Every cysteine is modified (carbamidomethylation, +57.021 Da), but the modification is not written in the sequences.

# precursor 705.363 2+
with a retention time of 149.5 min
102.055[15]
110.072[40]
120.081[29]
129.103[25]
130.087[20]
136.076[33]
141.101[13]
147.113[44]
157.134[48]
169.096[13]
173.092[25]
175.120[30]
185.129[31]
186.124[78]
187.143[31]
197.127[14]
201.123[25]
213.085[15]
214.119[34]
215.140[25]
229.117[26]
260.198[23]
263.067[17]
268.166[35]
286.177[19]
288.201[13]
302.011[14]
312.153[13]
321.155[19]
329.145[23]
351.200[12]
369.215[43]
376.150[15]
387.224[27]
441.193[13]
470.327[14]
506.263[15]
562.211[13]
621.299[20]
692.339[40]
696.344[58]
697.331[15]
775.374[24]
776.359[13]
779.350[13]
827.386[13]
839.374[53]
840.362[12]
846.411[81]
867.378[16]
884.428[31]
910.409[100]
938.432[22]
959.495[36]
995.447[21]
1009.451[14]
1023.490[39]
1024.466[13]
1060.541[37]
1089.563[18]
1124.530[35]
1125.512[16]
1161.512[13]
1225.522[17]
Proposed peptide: ATLTLAM[Oxidation]ADW[Dioxidation]LR (very likely)
Chemical formula: C61H100N16O20S; Bond coverage: 10 of 11; Protein: Synemin (SYNM, O15061)
Identified fragments:
175.120  y(1)
288.201  y(2)
506.263  y(3)
621.299  y(4)
692.339  y(5)
839.374  y(6)
910.409  y(7)
1023.490  y(8)
1124.530  y(9)
173.092  b(2)
286.177  b(3)
387.224  b(4)
775.374  y(6)-CH4SO
846.411  y(7)-CH4SO
959.495  y(8)-CH4SO
1060.541  y(9)-CH4SO
268.166  b(3)-H2O
369.215  b(4)-H2O
696.344  p-H2O^2+

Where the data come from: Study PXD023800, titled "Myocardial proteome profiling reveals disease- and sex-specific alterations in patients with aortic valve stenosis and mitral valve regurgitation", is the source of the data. The analysed material came from Homo sapiens. Left ventricular myocardial biopsies from patients with aortic valve stenosis, mitral valve regurgitation and healthy donor hearts were profiled by label-free proteomics to find disease- and sex-specific protein changes. Individual samples were measured on an Orbitrap Fusion, and a pooled reference peptide mix from all groups was measured on a Q Exactive HF-X. Sample details: run type: pooled QC; method: Q Exactive HF-X, label-free data-dependent acquisition, unfractionated. Peptides were produced with trypsin as the protease. MS/MS fragmentation: HCD.